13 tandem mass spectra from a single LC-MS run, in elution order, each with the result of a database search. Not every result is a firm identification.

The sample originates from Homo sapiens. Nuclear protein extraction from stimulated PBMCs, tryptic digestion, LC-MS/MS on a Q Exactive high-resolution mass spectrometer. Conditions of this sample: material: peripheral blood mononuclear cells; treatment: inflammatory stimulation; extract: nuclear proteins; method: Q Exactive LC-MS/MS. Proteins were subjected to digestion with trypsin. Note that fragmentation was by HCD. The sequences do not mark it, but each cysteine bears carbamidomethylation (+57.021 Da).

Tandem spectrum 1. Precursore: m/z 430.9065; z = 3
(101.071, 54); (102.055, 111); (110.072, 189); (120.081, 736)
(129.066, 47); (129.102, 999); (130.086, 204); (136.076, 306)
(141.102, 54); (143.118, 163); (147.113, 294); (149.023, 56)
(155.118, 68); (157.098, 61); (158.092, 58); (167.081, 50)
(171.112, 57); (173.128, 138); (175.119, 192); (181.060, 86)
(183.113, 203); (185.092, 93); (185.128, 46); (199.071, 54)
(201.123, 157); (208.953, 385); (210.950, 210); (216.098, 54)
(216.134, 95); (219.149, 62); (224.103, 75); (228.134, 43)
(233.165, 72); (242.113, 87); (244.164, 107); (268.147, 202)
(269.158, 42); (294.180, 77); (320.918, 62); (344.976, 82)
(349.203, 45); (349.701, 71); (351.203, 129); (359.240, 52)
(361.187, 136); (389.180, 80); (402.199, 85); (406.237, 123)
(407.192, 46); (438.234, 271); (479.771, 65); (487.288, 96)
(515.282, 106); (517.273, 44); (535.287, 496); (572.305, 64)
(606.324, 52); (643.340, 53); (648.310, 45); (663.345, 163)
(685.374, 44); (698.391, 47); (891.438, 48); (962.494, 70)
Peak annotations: y1 = 147.113, y2 = 294.180, y3 = 351.203, y4 = 438.234, y5 = 535.287, y5²⁺ = 268.147, y6 = 606.324, y7 = 663.345, y10 = 962.494, b2 = 201.123, b5 = 515.282, y1-H2O = 129.102, y1-NH3 = 130.086, y5-H2O = 517.273, b2-H2O = 183.113, a2 = 173.128, a5 = 487.288, internal PSG-H2O = 224.103, internal PSG = 242.113, internal PSGF = 389.180, internal SKAD = 402.199, imm. F = 120.081
Suggested sequence: ISKADIGAPSGFK
Confidence: 99%
Alternative assignments: nothing close
Monoisotopic mass: 1289.6980 Da
Protein: Actin nucleation-promoting factor WAS (WAS, P42768)
Observed mass: 1289.698 Da

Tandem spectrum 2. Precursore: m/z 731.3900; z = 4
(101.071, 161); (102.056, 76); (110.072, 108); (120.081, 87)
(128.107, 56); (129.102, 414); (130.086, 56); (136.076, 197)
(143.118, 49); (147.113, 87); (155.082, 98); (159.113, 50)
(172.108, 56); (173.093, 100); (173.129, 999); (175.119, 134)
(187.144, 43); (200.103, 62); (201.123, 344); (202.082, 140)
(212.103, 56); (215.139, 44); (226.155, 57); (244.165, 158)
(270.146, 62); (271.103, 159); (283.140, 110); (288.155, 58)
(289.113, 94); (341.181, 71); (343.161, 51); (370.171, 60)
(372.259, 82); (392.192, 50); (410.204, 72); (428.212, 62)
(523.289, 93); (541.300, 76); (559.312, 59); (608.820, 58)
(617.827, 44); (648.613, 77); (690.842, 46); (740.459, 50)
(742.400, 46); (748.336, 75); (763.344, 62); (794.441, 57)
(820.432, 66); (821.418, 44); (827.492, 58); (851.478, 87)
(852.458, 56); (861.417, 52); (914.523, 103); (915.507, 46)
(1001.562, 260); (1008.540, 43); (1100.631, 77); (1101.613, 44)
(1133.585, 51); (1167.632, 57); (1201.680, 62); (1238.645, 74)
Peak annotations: y1 = 147.113, y2 = 244.165, y3 = 372.259, y7 = 740.459, y8 = 827.492, y9 = 914.523, y10 = 1001.562, y11 = 1100.631, y12 = 1201.680, y15²⁺ = 742.400, y24²⁺ = 1167.632, b2 = 201.123, b3 = 288.155, y1-H2O = 129.102, y1-NH3 = 130.086, y2-H2O = 226.155, b3-H2O = 270.146, a2 = 173.129, internal GPG = 212.103, internal PGQ = 283.140, internal SVPG = 341.181, internal SGPT = 343.161, internal PVSSLG = 541.300, imm. Q = 101.071
Suggested sequence: TVSN(+0.98)SVPGRPVSSLGPGQTVSSSGPTIKPK
Confidence: 60%
Alternative assignments: TVSNSVPGRPVSSLGPGQTVSSSGPTIKPK with an M+1 precursor (confidence 25%); another sequence or form (confidence 15%)
Protein: Protein SPT2 homolog (SPTY2D1, Q68D10)
Observed mass: 2921.531 Da

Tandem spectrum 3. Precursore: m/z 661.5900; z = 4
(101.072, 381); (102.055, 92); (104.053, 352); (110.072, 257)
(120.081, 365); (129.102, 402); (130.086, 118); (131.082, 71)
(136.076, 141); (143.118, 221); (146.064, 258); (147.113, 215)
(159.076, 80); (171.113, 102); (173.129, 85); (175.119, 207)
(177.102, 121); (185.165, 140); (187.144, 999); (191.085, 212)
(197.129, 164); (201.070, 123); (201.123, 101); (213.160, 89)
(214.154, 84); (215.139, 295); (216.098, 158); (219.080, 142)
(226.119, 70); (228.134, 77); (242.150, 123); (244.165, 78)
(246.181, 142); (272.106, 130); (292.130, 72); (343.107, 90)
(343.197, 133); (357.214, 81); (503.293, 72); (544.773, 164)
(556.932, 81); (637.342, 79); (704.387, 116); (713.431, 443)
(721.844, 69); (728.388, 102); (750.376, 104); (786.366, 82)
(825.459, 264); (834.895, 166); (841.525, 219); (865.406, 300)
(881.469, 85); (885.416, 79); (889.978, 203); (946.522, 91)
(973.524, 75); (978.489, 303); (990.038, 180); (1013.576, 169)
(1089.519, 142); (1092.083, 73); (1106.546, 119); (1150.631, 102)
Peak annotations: y1 = 175.119, y4 = 503.293, y6 = 713.431, y7 = 841.525, y9 = 1013.576, y10 = 1150.631, y13²⁺ = 704.387, y16²⁺ = 825.459, y17²⁺ = 889.978, y18²⁺ = 946.522, y19²⁺ = 990.038, y21²⁺ = 1092.083, y21³⁺ = 728.388, b2 = 219.080, y17-NH3²⁺ = 881.469, b2-H2O = 201.070, b3-H2O = 272.106, a2 = 191.085, internal SAG = 216.098, internal GLG = 228.134, internal AGL = 242.150, internal GFS = 292.130, imm. E = 102.055, imm. M = 104.053, imm. H = 110.072, imm. F = 120.081
Suggested sequence: MSAGLGFSLEGGKGSLHGDKPLTINR with an M+1 precursor
Confidence: 90%
Alternative assignments: nothing close
Monoisotopic mass: 2641.3646 Da
Protein: Pro-interleukin-16 (IL16, Q14005)
Observed mass: 2642.331 Da (M+1 peak)

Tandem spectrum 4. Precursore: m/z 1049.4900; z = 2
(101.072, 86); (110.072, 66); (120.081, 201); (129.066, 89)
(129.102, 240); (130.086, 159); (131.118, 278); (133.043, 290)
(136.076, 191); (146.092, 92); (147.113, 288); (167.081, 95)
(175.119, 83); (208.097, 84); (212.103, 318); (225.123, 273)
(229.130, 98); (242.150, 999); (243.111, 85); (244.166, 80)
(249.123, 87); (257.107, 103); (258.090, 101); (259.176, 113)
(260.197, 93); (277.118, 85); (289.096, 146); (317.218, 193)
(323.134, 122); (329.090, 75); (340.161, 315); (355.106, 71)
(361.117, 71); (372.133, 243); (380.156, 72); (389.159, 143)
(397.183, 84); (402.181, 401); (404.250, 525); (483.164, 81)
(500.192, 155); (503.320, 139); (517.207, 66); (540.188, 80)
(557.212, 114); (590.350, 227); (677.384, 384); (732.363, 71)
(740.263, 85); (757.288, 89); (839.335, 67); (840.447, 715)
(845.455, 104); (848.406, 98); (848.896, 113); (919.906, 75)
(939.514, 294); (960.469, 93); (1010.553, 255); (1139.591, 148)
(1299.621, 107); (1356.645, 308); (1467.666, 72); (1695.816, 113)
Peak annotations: y1 = 147.113, y2 = 260.197, y3 = 317.218, y4 = 404.250, y5 = 503.320, y6 = 590.350, y7 = 677.384, y8 = 840.447, y9 = 939.514, y10 = 1010.553, y11 = 1139.591, y12 = 1299.621, y13 = 1356.645, y16²⁺ = 848.406, b2 = 242.150, b3 = 402.181, y1-H2O = 129.102, y1-NH3 = 130.086, y14-NH3 = 1467.666, y17-NH3²⁺ = 919.906, b2-NH3 = 225.123, internal PN = 212.103, internal NQ = 243.111, internal CP = 258.090, internal QC = 289.096, internal PNQ = 340.161, internal CEA = 361.117, internal CPN = 372.133, internal PNQG = 397.183, internal QCPN = 500.192, internal PNQGC = 557.212, imm. Q = 101.072, imm. C(cam) = 133.043, imm. Y = 136.076
Suggested sequence: IQCPNQGCEAVYSSVSGLK with an M+1 precursor
Confidence: 90%
Alternative assignments: nothing close
Monoisotopic mass: 2095.9667 Da
Protein: Zinc finger protein 512 (ZNF512, Q96ME7)
Observed mass: 2096.965 Da (M+1 peak)

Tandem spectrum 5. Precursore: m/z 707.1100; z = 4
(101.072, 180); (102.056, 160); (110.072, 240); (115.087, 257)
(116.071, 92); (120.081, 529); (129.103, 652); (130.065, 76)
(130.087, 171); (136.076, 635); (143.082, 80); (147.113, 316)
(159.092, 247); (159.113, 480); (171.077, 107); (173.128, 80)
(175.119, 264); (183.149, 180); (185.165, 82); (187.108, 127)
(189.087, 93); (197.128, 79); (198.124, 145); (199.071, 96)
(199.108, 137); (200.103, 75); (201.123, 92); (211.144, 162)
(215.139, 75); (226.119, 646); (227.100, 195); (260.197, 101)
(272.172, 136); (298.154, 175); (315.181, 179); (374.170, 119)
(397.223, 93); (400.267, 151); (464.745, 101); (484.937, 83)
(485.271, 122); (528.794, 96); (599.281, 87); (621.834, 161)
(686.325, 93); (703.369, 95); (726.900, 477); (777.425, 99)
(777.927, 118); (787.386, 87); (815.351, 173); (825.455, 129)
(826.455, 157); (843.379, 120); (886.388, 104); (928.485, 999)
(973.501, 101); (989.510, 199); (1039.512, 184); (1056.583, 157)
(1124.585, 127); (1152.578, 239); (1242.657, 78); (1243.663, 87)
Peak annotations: y1 = 175.119, y3 = 400.267, y6 = 703.369, y8 = 928.485, y8²⁺ = 464.745, y9 = 1056.583, y9²⁺ = 528.794, y10 = 1242.657, y10²⁺ = 621.834, y12²⁺ = 726.900, y12³⁺ = 484.937, y13²⁺ = 777.425, b2 = 187.108, a2 = 159.113, internal PEF = 374.170, internal PLW = 397.223, internal PQPEF = 599.281, imm. Q = 101.072, imm. E = 102.056, imm. F = 120.081, imm. W = 159.092, y12³⁺ M+1 = 485.271, y13²⁺ M+1 = 777.927, y10 M+1 = 1243.663
Suggested sequence: SVPQPEFSEAAQTPLWKPQSSEPKR with an M+1 precursor
Confidence: 35%
Alternative assignments: SVPQ(+0.98)PEFSEAAQTPLWKPQSSEPKR (confidence 25%); SVPQPEFSEAAQ(+0.98)TPLWKPQSSEPKR (confidence 25%)
Protein: PML-RARA-regulated adapter molecule 1 (PRAM1, Q96QH2)
Observed mass: 2824.411 Da (M+1 peak)

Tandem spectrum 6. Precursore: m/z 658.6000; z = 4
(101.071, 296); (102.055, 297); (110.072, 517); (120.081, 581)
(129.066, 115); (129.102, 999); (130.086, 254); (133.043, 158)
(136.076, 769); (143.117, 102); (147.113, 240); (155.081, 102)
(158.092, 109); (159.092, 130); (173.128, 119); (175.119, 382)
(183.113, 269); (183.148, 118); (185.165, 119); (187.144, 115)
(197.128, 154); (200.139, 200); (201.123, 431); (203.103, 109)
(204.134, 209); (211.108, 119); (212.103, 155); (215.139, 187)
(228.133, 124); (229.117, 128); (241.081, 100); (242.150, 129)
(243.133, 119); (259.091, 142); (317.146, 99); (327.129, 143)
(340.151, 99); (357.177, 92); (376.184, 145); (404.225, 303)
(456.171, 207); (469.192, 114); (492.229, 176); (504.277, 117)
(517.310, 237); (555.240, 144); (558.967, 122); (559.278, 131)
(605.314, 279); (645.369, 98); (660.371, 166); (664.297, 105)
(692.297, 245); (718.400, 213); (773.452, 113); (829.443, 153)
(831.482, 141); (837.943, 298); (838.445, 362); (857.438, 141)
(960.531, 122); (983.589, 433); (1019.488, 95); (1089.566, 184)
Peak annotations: y1 = 147.113, y2 = 204.134, y4 = 376.184, y5 = 504.277, y7 = 660.371, y8 = 773.452, y10 = 983.589, y16²⁺ = 837.943, y16³⁺ = 558.967, b2 = 203.103, b3 = 317.146, b5 = 559.278, b8 = 857.438, y1-H2O = 129.102, y1-NH3 = 130.086, a8 = 829.443, internal PND = 327.129, internal NIE = 357.177, internal PNDE = 456.171, internal PNDEV = 555.240, internal PNDEVH = 692.297, imm. Q = 101.071, imm. E = 102.055, imm. H = 110.072, y16²⁺ M+1 = 838.445
Suggested sequence: TTNIELQGVPNDEVHPLLGVKGDGK with an M+1 precursor
Confidence: 90%
Alternative assignments: nothing close
Monoisotopic mass: 2629.3711 Da
Protein: Retinoblastoma-binding protein 5 (RBBP5, Q15291)
Observed mass: 2630.371 Da (M+1 peak)

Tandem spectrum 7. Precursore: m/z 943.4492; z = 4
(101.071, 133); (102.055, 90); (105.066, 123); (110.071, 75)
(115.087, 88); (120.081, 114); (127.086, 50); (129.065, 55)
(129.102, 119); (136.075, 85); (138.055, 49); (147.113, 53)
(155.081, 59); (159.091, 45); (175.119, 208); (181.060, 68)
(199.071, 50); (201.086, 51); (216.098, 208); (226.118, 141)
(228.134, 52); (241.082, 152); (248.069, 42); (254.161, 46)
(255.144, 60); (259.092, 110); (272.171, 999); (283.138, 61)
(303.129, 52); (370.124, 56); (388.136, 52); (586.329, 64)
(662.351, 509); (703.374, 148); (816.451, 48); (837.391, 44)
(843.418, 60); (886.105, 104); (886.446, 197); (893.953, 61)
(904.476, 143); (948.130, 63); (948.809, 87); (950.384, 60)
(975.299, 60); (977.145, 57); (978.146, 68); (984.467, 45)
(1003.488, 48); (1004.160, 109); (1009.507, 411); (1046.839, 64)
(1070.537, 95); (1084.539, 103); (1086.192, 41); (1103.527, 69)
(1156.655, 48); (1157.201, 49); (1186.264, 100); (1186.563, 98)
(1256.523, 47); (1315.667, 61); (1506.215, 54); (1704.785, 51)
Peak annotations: y1 = 175.119, y2 = 272.171, y9 = 1070.537, y11²⁺ = 662.351, y21³⁺ = 843.418, y23³⁺ = 886.105, y24³⁺ = 948.130, y25³⁺ = 977.145, y26³⁺ = 1009.507, y28³⁺ = 1084.539, y29³⁺ = 1103.527, b2 = 216.098, b3 = 303.129, b27³⁺ = 1003.488, y2-H2O = 254.161, y2-NH3 = 255.144, b2-NH3 = 199.071, internal GP-CO = 127.086, internal GA = 129.065, internal GP = 155.081, internal PQ = 226.118, internal SC = 248.069, internal GPQ = 283.138, imm. Q = 101.071, imm. E = 102.055, imm. H = 110.071, imm. F = 120.081, imm. W = 159.091, y23³⁺ M+1 = 886.446
Suggested sequence: SQSCGPQPSWGASCPELRPHVEPRPLPSFCPPR
Confidence: 90%
Alternative assignments: nothing close
Monoisotopic mass: 3769.7664 Da
Protein: Keratinocyte proline-rich protein (KPRP, Q5T749)
Observed mass: 3769.768 Da

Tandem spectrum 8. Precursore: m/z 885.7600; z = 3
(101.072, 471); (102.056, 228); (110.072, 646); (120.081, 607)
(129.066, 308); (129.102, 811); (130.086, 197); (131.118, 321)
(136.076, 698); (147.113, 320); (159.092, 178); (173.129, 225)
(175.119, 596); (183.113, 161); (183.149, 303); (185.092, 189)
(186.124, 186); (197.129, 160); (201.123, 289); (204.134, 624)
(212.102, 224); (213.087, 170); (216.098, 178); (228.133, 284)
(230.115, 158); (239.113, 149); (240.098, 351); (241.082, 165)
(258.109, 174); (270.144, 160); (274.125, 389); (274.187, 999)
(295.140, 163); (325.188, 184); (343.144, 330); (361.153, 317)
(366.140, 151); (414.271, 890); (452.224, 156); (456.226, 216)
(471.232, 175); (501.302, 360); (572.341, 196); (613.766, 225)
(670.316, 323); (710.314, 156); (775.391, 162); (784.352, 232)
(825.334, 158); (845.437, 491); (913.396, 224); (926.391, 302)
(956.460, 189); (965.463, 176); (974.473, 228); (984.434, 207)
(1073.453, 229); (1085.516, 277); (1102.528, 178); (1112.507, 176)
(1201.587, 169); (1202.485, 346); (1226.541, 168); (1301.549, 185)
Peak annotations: y1 = 147.113, y2 = 204.134, y4 = 414.271, y5 = 501.302, y6 = 572.341, y9 = 845.437, y10 = 974.473, y11 = 1102.528, y12 = 1201.587, b2 = 274.125, b3 = 361.153, y1-H2O = 129.102, y1-NH3 = 130.086, y2-H2O = 186.124, y10-H2O = 956.460, y11-NH3 = 1085.516, b3-H2O = 343.144, b4-H2O = 456.226, imm. Q = 101.072, imm. E = 102.056, imm. Y = 136.076
Suggested sequence: ICSIYTQSGENSLVQEGSEASPIGK with an M+1 precursor
Confidence: 90%
Alternative assignments: nothing close
Monoisotopic mass: 2653.2541 Da
Protein: Ribosomal biogenesis protein LAS1L (LAS1L, Q9Y4W2)
Observed mass: 2654.258 Da (M+1 peak)

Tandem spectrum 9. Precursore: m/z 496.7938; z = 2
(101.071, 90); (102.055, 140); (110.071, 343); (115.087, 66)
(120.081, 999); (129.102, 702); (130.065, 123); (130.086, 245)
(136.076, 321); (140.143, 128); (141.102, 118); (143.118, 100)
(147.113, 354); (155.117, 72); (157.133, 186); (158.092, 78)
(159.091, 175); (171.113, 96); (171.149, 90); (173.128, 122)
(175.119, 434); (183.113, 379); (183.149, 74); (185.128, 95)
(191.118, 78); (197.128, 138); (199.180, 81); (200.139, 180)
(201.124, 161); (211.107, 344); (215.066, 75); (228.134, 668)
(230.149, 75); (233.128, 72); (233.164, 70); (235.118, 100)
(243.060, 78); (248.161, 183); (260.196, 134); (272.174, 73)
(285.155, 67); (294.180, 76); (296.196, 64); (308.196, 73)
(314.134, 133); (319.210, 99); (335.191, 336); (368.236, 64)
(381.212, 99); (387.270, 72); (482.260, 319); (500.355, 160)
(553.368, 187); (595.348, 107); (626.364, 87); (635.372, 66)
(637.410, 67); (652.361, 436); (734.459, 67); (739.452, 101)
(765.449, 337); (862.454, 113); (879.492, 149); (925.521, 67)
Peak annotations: y1 = 147.113, y2 = 248.161, y3 = 335.191, y4 = 482.260, y5 = 595.348, y6 = 652.361, y7 = 765.449, y8 = 879.492, b2 = 228.134, y1-H2O = 129.102, y1-NH3 = 130.086, y2-H2O = 230.149, b2-NH3 = 211.107, b4-NH3 = 381.212, a2 = 200.139, internal LG-CO = 143.118, internal LG = 171.113, internal NLG = 285.155, imm. F = 120.081
Suggested sequence: LNLGLFSTK
Confidence: 99%
Alternative assignments: nothing close
Monoisotopic mass: 991.5702 Da
Protein: Lysine-specific demethylase 6B (KDM6B, O15054)
Observed mass: 991.573 Da

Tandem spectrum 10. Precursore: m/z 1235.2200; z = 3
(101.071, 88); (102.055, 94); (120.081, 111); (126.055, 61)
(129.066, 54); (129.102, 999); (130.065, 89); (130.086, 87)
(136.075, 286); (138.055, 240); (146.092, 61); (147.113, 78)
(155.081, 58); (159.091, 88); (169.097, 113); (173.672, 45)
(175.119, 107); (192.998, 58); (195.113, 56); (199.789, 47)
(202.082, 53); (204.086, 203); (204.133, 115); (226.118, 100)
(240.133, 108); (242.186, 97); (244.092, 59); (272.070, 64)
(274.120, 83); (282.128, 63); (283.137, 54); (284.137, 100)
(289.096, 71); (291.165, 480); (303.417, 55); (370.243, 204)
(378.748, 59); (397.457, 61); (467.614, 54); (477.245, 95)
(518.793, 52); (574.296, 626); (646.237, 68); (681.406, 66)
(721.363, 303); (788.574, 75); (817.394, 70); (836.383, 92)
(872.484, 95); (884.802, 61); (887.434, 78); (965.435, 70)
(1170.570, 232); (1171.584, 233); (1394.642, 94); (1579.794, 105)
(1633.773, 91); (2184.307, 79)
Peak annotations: y1 = 147.113, y2 = 204.133, y3 = 291.165, y4 = 477.245, y5 = 574.296, y6 = 721.363, y7 = 836.383, y8 = 965.435, y11 = 1394.642, y14 = 1633.773, y14²⁺ = 817.394, b2 = 242.186, b3 = 370.243, b7 = 887.434, y1-H2O = 129.102, y1-NH3 = 130.086, internal AG = 129.066, internal PA = 169.097, internal SN = 202.082, internal PAA = 240.133, internal NE = 244.092, internal CL = 274.120, internal PW = 284.137, internal QC = 289.096, imm. Q = 101.071, imm. E = 102.055, imm. F = 120.081, imm. Y = 136.075, imm. W = 159.091
Suggested sequence: IKQCLEDSDAGASNEYDSSPAAWN(+0.98)KEDFPWSGK
Confidence: 70%
Alternative assignments: IKQCLEDSDAGASNEYDSSPAAWNKEDFPWSGK with an M+1 precursor (confidence 20%)
Protein: ATP-dependent DNA helicase Q1 (RECQL, P46063)
Observed mass: 3702.638 Da

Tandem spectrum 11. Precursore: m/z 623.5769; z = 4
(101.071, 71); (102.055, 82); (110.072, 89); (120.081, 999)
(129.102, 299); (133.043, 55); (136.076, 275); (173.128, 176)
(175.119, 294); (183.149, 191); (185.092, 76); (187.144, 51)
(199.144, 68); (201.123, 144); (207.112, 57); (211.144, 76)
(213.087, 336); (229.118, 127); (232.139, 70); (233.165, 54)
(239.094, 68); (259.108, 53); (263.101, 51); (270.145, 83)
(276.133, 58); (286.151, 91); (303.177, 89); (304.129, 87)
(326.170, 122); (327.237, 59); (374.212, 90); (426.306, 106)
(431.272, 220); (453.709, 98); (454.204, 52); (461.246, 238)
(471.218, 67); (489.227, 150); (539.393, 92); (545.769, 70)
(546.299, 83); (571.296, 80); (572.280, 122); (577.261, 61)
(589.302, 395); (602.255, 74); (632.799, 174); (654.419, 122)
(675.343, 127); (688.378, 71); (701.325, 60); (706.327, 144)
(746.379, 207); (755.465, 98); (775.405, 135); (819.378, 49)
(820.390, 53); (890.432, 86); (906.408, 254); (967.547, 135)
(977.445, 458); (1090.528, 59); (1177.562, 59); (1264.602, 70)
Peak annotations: y1 = 175.119, y2 = 303.177, y3 = 431.272, y4 = 546.299, y5 = 675.343, y6 = 746.379, y7 = 906.408, y7²⁺ = 453.709, y8 = 977.445, y8²⁺ = 489.227, y9 = 1090.528, y9²⁺ = 545.769, y10 = 1177.562, y11 = 1264.602, y11²⁺ = 632.799, y14²⁺ = 820.390, b3 = 327.237, b4 = 426.306, b5 = 539.393, b6 = 654.419, b7 = 755.465, b9 = 967.547, y2-NH3 = 286.151, b2-NH3 = 211.144, internal SI-CO = 173.128, internal PD-CO = 185.092, internal VV = 199.144, internal SI = 201.123, internal PD = 213.087, internal ID = 229.118, internal PDL = 326.170, imm. Q = 101.071, imm. E = 102.055, imm. F = 120.081, imm. C(cam) = 133.043
Suggested sequence: KVVVIDTPDLFSSIACAEDKQR
Confidence: 99%
Alternative assignments: nothing close
Monoisotopic mass: 2490.2788 Da
Protein: GTPase IMAP family member 8 (GIMAP8, Q8ND71)
Observed mass: 2490.278 Da

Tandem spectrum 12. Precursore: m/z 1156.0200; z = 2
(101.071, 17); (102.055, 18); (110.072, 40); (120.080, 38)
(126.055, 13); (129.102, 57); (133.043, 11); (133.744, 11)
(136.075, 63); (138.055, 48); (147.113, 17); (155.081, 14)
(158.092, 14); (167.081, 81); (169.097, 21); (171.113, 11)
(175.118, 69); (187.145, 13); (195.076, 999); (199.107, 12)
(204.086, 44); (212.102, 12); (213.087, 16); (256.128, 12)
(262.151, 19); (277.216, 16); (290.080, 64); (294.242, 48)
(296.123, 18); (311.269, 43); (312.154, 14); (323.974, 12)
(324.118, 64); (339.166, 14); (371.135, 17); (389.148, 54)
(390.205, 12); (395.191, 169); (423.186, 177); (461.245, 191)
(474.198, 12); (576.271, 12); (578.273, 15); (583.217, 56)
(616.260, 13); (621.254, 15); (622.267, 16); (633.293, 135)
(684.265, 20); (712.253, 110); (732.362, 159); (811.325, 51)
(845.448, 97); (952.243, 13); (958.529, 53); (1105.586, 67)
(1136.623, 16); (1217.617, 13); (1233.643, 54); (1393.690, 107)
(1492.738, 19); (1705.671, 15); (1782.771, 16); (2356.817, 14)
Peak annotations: y1 = 175.118, y2 = 262.151, y3 = 390.205, y4 = 461.245, y5 = 576.271, y6 = 633.293, y7 = 732.362, y8 = 845.448, y9 = 958.529, y10 = 1105.586, y12 = 1233.643, y13 = 1393.690, y14 = 1492.738, y1-NH3 = 158.092, y6-NH3 = 616.260, internal EVC-H2O = 371.135, internal EVC = 389.148, imm. Q = 101.071, imm. E = 102.055, imm. F = 120.080, imm. C(cam) = 133.043
Suggested sequence: (+42.01)-QMEVCEVCGAFLIVGDAQSR
Confidence: 90%
Alternative assignments: nothing close
Monoisotopic mass: 2310.0443 Da
Protein: Luc7-like protein 3 (LUC7L3, O95232)
Observed mass: 2310.025 Da

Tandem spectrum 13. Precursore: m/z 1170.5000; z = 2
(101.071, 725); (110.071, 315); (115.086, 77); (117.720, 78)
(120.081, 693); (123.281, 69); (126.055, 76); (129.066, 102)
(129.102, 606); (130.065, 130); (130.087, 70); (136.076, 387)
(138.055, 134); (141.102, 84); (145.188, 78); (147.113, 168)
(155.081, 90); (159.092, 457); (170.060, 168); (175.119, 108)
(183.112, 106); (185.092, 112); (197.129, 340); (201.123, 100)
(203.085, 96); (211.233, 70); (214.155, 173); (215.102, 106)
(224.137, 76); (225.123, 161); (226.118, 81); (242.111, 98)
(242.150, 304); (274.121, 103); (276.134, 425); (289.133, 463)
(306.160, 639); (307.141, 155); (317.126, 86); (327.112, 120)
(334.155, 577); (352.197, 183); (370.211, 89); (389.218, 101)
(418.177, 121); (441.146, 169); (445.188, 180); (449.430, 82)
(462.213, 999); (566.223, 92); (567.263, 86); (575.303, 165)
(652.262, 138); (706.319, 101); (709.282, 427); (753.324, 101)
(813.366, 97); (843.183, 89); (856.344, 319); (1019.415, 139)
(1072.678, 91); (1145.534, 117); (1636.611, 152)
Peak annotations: y1 = 147.113, y2 = 307.141, y5 = 652.262, y6 = 709.282, y7 = 856.344, y8 = 1019.415, b2 = 334.155, b3 = 462.213, b4 = 575.303, y1-H2O = 129.102, y1-NH3 = 130.087, y2-H2O = 289.133, y3-H2O = 418.177, b3-NH3 = 445.188, a2 = 306.160, internal PS = 185.092, internal QL-CO = 214.155, internal QP = 226.118, internal QL = 242.150, internal CL = 274.121, internal FQ = 276.134, internal QLQ = 370.211, internal FQL = 389.218, imm. Q = 101.071, imm. F = 120.081, imm. Y = 136.076, imm. W = 159.092
Suggested sequence: WFQLQPSCLCYFGSEECK with an M+1 precursor
Confidence: 90%
Alternative assignments: nothing close
Monoisotopic mass: 2337.9857 Da
Protein: Differentially expressed in FDCP 6 homolog (DEF6, Q9H4E7)
Observed mass: 2338.985 Da (M+1 peak)